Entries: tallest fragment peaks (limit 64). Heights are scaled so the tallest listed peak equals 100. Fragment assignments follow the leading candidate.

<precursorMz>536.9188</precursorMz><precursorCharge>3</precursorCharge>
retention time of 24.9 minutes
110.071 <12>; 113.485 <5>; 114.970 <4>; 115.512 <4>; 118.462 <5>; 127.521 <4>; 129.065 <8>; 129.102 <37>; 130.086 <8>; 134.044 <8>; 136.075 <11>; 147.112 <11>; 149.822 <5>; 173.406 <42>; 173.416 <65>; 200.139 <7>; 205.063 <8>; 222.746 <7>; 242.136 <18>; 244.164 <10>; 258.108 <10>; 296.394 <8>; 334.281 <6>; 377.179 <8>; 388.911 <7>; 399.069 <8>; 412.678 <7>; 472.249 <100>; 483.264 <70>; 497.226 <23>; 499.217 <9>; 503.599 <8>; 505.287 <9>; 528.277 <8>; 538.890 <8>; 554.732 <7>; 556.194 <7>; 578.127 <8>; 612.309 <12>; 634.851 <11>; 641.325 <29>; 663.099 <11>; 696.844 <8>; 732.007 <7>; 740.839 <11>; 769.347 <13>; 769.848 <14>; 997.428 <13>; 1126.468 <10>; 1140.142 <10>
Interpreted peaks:
483.26,y5
242.14,y5(2+)
612.31,y6 +E
740.84,y15(2+)
769.35,y16(2+) +G
129.07,b2 +AG
258.11,b3 +E
997.43,b11
499.22,b11(2+)
1126.47,b12 +E
554.73,b12-H2O(2+)
769.85,y16(2+)+i
Proposed peptide: AGEGRPN[+0.9840]GEGAEPGPGR
Assignment confidence: fair

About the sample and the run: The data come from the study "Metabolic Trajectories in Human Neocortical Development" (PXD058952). The biological material was derived from Homo sapiens. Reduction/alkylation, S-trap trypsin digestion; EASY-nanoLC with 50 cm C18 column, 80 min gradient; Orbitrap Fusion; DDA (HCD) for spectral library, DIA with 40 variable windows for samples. Proteolysis: trypsin. Spectra were recorded on Orbitrap Fusion using HCD fragmentation.